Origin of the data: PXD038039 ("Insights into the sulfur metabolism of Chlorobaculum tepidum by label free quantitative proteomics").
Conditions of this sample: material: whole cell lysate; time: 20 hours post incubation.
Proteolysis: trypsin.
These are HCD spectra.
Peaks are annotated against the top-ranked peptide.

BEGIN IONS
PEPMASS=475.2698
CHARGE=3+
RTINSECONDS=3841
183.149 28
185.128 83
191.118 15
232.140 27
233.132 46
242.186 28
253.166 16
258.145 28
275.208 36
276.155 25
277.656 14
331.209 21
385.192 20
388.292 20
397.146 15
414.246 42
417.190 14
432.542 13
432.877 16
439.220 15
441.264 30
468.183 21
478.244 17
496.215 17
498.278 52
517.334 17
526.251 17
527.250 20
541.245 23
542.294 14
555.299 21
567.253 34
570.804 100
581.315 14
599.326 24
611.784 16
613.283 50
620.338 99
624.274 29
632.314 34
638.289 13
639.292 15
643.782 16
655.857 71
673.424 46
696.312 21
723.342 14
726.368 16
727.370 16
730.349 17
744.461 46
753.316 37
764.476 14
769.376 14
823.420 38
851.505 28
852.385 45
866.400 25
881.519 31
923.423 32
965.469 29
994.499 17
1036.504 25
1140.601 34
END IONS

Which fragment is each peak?
y2 = 275.208, y3 = 388.292, y4 = 517.334, y6 = 673.424, y7 = 744.461, y8 = 881.519, y8^2 = 441.264, y10^2 = 542.294, y11 = 1140.601, y11^2 = 570.804, y12^2 = 620.338, y13^2 = 655.857, b2 = 185.128, b11 = 1036.504, internal-GSDH = 397.146

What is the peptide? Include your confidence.
- IAVGSDHAGVELKK - 99%